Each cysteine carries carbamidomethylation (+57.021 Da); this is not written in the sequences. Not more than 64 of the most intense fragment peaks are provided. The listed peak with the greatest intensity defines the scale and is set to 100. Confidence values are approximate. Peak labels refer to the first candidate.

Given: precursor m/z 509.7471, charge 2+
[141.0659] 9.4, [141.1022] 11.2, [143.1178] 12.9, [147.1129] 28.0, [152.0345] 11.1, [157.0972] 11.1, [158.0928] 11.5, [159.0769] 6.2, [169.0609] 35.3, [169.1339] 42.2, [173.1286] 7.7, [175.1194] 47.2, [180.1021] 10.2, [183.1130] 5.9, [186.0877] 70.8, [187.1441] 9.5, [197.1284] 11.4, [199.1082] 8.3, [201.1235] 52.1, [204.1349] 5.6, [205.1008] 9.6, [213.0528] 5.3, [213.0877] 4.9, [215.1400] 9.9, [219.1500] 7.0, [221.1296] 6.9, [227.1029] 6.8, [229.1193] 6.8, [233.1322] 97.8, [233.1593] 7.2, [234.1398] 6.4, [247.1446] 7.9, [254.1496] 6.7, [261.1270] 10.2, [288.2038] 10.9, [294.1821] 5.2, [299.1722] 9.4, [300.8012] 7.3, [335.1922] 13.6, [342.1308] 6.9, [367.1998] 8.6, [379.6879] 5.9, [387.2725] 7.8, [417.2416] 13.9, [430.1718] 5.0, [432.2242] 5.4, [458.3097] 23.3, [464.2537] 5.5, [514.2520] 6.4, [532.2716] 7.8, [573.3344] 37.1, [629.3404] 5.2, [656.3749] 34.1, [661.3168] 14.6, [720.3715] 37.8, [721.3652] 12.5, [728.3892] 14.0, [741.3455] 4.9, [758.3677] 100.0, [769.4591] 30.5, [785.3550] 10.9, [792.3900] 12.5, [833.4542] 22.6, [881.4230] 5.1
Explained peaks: [(175.12, "y1 +R"), (417.24, "y3 +LE"), (532.27, "y4 +D"), (661.32, "y5 +E"), (758.37, "y6 +P"), (379.69, "y6^2"), (261.13, "b2 +M[Oxidation]I"), (158.09, "y1-NH3"), (741.35, "y6-NH3"), (197.13, "b2-CH4SO"), (294.18, "b3-CH4SO"), (233.13, "a2"), (342.13, "internal-PED")]
Possible identities:
  M[Oxidation]IPEDLER (near certain, 99%)
PTMs: oxidation on M1 | Calculated mass: 1017.4801 Da | Mass error: -0.4 ppm | Bonds covered: 5 of 7 | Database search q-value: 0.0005 | Organism: Rattus norvegicus | Observed mass: 1017.480 Da
Another precursor seems to contribute: GQIM[Oxidation]DAVIR, 2+, precursor 509.77. Ions: b2 186.09, y2 288.20, b3 299.17, y3 387.27, y4 458.31, y5 573.33, y6 720.37, y7 833.45

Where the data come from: Source species: Rattus norvegicus. Experimental condition: strain: Sprague-Dawley; material: liver; treatment: disulfiram; dose: 100 mg/kg body weight; medium: standard diet; time: 12 weeks. The protease used was trypsin. Mass spectrometer Q Exactive, fragmentation HCD.